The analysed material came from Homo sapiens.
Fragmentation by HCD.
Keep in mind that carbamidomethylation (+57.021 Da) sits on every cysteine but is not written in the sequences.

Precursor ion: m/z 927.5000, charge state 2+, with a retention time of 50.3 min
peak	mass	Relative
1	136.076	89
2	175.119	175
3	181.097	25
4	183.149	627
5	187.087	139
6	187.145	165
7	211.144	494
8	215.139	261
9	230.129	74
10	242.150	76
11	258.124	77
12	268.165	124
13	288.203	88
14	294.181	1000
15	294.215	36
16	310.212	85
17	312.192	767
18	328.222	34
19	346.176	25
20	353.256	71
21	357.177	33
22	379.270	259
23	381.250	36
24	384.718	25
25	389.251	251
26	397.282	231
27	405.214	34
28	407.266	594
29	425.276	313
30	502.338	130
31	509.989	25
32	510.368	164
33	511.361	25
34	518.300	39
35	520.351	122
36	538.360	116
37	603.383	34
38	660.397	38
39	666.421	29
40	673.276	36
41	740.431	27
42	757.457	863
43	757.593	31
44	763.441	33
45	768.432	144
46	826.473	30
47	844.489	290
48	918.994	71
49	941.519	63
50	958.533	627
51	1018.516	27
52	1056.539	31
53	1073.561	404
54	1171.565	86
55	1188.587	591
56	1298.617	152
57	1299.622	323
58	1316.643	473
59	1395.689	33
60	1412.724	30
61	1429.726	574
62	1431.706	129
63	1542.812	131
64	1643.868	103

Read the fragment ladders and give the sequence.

The neutral mass is 1852.985 Da for the 2+ precursor at m/z 927.5000.

y ladder (C-terminus first), start = water + proton (19.018):
y1 175.119: +156.101 = R
y2 288.203: +113.084 = L/I
y3 389.251: +101.048 = T
y4 502.338: +113.087 = L/I
y5 603.383: +101.045 = T
y7 757.457: +154.074 = a gap that could be G + P
y8 844.489: +87.032 = S
y9 958.533: +114.044 = N
y10 1073.561: +115.028 = D
y11 1188.587: +115.026 = D
y12 1316.643: +128.056 = Q
y13 1429.726: +113.083 = L/I
y14 1542.812: +113.086 = L/I
y15 1643.868: +101.056 = T
Taking the last y ion from MH+ leaves 210.12 = a gap that could be L/I + P

b ions: N-terminus first, starting mass one proton (1.007):
b2 211.144: +210.137 = a gap that could be L/I + P
b3 312.192: +101.048 = T
b4 425.276: +113.084 = L/I
b5 538.360: +113.084 = L/I
b6 666.421: +128.061 = Q

What the steps support is [210.137 Da]TLLQDDNS[154.074 Da]TLTLR; they leave the rest open. Read L as L or I.

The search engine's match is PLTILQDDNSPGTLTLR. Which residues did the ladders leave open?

210.137: PL, 210.137 by calculation
154.074: PG, 154.074 by calculation
The peptide's calculated mass is 1852.989 Da.

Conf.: 99%
Fragment matches:
mz,ion
175.119,y1
288.203,y2
389.251,y3
502.338,y4
603.383,y5
757.457,y7
844.489,y8
958.533,y9
1073.561,y10
1188.587,y11
1316.643,y12
1429.726,y13
1542.812,y14
1643.868,y15
211.144,b2
312.192,b3
425.276,b4
538.360,b5
666.421,b6
740.431,y7-17
826.473,y8-18
1056.539,y10-17
1171.565,y11-17
1299.622,y12-17
294.181,b3-18
407.266,b4-18
520.351,b5-18
763.441,b7-18
183.149,a2
397.282,a4
510.368,a5
918.994,p-17^2
187.145,internal-LT-28
215.139,internal-LT
242.150,internal-LQ
310.212,internal-LTI-18
328.222,internal-LTI
357.177,internal-LQD